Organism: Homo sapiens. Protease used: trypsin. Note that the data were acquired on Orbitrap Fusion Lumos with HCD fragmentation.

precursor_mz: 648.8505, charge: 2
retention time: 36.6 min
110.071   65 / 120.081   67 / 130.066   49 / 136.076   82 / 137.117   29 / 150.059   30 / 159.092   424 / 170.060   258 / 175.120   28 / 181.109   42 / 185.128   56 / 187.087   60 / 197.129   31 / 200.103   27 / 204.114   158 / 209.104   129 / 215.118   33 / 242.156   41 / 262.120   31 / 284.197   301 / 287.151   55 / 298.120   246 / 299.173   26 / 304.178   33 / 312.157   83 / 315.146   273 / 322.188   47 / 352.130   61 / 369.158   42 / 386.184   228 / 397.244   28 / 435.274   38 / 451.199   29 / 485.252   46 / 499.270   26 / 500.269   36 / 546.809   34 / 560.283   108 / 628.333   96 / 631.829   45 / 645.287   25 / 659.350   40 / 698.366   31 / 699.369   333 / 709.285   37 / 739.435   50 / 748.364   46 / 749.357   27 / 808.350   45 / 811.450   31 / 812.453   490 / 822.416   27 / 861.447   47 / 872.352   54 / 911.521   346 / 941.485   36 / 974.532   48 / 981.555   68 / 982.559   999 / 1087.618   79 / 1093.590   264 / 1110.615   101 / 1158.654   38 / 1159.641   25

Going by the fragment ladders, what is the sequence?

Neutral mass 1295.686 Da (precursor m/z 648.8505, 2+).

The y ladder begins at 19.018 (water plus a proton) and is read from the C-terminus:
y1 185.128: +166.110 = R(+10.01)
y2 284.197: +99.069 = V
y4 500.269: +216.072 = a gap that fits D + T, or E + S (order open)
y5 628.333: +128.064 = Q
y6 699.369: +71.036 = A
y7 812.453: +113.084 = L/I
y8 911.521: +99.068 = V
y9 982.559: +71.038 = A
y10 1110.615: +128.056 = Q
The gap from the last y ion to the whole peptide (MH+) is 186.08, which corresponds to W

b series, read from the N-terminus, beginning at a proton (1.007):
b2 315.146: +314.139 = a gap that fits Q + W (order open)
b3 386.184: +71.038 = A
b4 485.252: +99.068 = V

These steps get as far as WQAVLAQ<gap 216.072>VR[Label:13C(6)15N(4)], leaving the gaps open. Read L as L or I.

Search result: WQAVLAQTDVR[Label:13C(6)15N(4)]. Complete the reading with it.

TD weighs 216.075, for the gap of 216.072.
Its calculated mass is 1295.686 Da, and the precursor gives 1295.686.

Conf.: 99%
Ion assignments: 159.092 = imm(W); 185.128 = y1; 200.103 = int(QA); 284.197 = y2; 287.151 = a2; 298.120 = b2-NH3; 299.173 = int(QAV); 315.146 = b2; 369.158 = b3-NH3; 386.184 = b3; 485.252 = b4; 500.269 = y4; 546.809 = y10-H2O 2+; 628.333 = y5; 699.369 = y6; 812.453 = y7; 911.521 = y8; 982.559 = y9; 1093.590 = y10-NH3; 1110.615 = y10